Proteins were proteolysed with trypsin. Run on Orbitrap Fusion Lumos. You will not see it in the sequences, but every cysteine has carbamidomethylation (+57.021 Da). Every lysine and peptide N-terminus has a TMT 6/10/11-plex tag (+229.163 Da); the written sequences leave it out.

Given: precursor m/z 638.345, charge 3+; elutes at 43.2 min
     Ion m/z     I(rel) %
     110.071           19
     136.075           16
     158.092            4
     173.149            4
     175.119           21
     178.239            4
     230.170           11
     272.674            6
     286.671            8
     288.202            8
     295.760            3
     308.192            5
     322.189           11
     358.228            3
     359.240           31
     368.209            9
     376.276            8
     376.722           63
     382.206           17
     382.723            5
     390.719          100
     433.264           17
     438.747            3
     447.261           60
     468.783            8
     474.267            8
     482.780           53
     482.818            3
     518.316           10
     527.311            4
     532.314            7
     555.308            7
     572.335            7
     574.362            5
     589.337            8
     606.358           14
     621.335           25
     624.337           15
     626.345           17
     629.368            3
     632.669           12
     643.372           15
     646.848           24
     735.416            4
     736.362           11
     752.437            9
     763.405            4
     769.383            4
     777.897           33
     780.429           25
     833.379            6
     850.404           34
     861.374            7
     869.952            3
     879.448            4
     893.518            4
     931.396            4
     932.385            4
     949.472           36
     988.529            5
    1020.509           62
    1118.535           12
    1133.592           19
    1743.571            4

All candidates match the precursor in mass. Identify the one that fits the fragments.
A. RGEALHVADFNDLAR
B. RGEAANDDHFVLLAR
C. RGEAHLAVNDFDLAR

Result: C, RGEAHLAVNDFDLAR.

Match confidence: 0.99
Fragment matches: [(110.071, "imm H"), (158.092, "y1-NH3"), (175.119, "y1"), (230.170, "whole tag"), (286.671, "b3^2"), (322.189, "b4^2"), (359.240, "y3"), (382.206, "b5-NH3^2"), (390.719, "b5^2"), (438.747, "b6-NH3^2"), (447.261, "b6^2"), (474.267, "y4"), (482.780, "b7^2"), (532.314, "b8^2"), (555.308, "b3-NH3"), (572.335, "b3"), (589.337, "b9^2"), (621.335, "y5"), (626.345, "b4-NH3"), (632.669, "p-NH3^3"), (643.372, "b4"), (646.848, "b10^2"), (736.362, "y6"), (752.437, "a5"), (763.405, "b5-NH3"), (769.383, "b12-NH3^2"), (777.897, "b12^2"), (780.429, "b5"), (833.379, "y7-NH3"), (850.404, "y7"), (869.952, "b14^2"), (893.518, "b6"), (949.472, "y8"), (1020.509, "y9"), (1133.592, "y10")]